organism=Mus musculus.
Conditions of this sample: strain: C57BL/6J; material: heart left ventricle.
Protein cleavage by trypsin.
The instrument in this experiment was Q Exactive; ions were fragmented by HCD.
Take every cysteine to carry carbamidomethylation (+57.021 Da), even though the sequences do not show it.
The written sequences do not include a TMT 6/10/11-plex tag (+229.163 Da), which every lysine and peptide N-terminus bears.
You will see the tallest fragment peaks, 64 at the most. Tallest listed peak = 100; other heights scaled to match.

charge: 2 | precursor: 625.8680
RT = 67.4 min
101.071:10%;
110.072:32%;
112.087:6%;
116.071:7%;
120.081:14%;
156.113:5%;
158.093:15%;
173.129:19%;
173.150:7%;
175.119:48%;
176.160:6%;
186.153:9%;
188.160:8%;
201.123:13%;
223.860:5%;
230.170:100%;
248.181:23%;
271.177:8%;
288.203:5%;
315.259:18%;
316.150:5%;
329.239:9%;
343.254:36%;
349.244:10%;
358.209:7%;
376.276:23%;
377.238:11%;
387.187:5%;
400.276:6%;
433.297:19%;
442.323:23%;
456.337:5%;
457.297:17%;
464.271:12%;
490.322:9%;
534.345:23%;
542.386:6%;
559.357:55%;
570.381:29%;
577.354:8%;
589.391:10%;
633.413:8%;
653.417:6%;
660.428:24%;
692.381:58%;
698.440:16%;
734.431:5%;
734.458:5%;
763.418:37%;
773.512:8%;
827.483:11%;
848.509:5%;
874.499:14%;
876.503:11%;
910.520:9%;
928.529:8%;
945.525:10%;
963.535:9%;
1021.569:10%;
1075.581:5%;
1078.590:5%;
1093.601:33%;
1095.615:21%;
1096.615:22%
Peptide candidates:
1) FSLDALSLR (high)
Mods: only the fixed ones
Precursor mass error: -1.5 ppm
Matched intensity: 44%
Bond coverage: 8 of 8
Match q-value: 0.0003
Protein's organism: Mus musculus
Stretches of unproven order: none
Peak labels: 175.119 (y1 +R) | 288.203 (y2 +L) | 559.357 (y5 +ALS) | 874.499 (y8 +SLD) | 377.238 (b1 +F) | 464.271 (b2 +S) | 577.354 (b3 +L) | 692.381 (b4 +D) | 763.418 (b5 +A) | 876.503 (b6 +L) | 963.535 (b7 +S) | 158.093 (y1-NH3) | 271.177 (y2-NH3) | 358.209 (y3-NH3) | 945.525 (b7-H2O) | 349.244 (a1) | 848.509 (a6) | 316.150 (int(SLD)) | 387.187 (int(SLDA)) | 112.087 (R-NH3 immonium) | 120.081 (F immonium) | 230.170 (cleaved tag)